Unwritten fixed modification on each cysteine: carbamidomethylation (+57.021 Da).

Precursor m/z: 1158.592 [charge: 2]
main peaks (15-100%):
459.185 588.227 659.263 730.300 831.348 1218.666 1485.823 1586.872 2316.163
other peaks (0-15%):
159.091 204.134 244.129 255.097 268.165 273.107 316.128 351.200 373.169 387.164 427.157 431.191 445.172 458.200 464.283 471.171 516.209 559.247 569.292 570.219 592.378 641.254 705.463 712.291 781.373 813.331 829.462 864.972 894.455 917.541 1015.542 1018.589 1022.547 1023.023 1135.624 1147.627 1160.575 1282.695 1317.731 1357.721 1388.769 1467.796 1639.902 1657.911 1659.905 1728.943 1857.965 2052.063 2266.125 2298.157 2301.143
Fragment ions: 204.134: y2, 351.200: y3, 464.283: y4, 592.378: y5, 705.463: y6, 917.541: y8, 1018.589: y9, 1147.627: y10, 1218.666: y11, 1317.731: y12, 1388.769: y13, 1485.823: y14, 1586.872: y15, 1657.911: y16, 829.462: y16²⁺, 1728.943: y17, 864.972: y17²⁺, 273.107: b2, 459.185: b3, 588.227: b4, 659.263: b5, 730.300: b6, 831.348: b7, 1639.902: y16-H2O, 255.097: b2-H2O, 570.219: b4-H2O, 641.254: b5-H2O, 712.291: b6-H2O, 813.331: b7-H2O, 431.191: a3, 2316.163: prec, 244.129: internal-AAT, 268.165: internal-PAV, 316.128: internal-EW, 373.169: internal-EAAT, 387.164: internal-WEA, 427.157: internal-EWE-H2O, 445.172: internal-EWE, 458.200: internal-WEAA, 516.209: internal-EWEA, 569.292: internal-PAVAET, 159.091: immonium W
Assignment: (ac)-TEWEAATPAVAETPDIKLFGK
Reliability: 0.99
PTMs: acetylation on the N-terminus
Chemical formula: C106H162N24O34
Calculated mass: 2315.1685 Da
Intensity explained: 91%
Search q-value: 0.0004
Taxon: Mus musculus
Observed mass: 2315.169 Da

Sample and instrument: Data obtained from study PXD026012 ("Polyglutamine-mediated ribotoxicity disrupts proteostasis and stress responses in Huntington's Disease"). Organisms in this study: Homo sapiens and Mus musculus. Recorded for this sample: method: HCD, Orbitrap MS/MS peak list (MaxQuant). Digested with trypsin. Note that fragments of known charge are reported as if singly charged.